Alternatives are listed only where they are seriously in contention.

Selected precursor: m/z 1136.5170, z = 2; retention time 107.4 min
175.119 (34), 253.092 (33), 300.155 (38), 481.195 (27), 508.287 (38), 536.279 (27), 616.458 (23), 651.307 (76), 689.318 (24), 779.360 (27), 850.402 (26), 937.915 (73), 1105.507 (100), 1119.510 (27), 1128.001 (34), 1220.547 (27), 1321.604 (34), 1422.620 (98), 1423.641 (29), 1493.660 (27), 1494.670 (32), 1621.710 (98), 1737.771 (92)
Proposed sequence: LGEVHDGAATTDWMVQEQER (prob. 0.99)
Modified residues: none
Elemental formula: C95H146N28O35S
Intensity explained: 71%
Bonds covered: 9 of 19
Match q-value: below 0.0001
Protein's organism: Pseudomonas aeruginosa
Neutral mass: 2271.019 Da
Peak labels:
- y1, 175.119
- HD internal, 253.092
- b3, 300.155
- a5, 508.287
- b5, 536.279
- b6, 651.307
- y5, 689.318
- b8, 779.360
- b9, 850.402
- y8, 1105.507
- prec-NH3++, 1128.001
- y9, 1220.547
- y11, 1422.620
- y12, 1493.660
- y12 isotope, 1494.670
- y14, 1621.710

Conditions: The sample comes from Pseudomonas aeruginosa PAO1. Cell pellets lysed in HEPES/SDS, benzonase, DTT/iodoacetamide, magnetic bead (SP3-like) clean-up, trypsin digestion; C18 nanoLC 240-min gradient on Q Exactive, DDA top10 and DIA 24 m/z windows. The sample: material: cells; medium: M9 minimal medium; time: 16 h (mid-log phase). Digestion of the proteins employed trypsin. Data were collected on Q Exactive.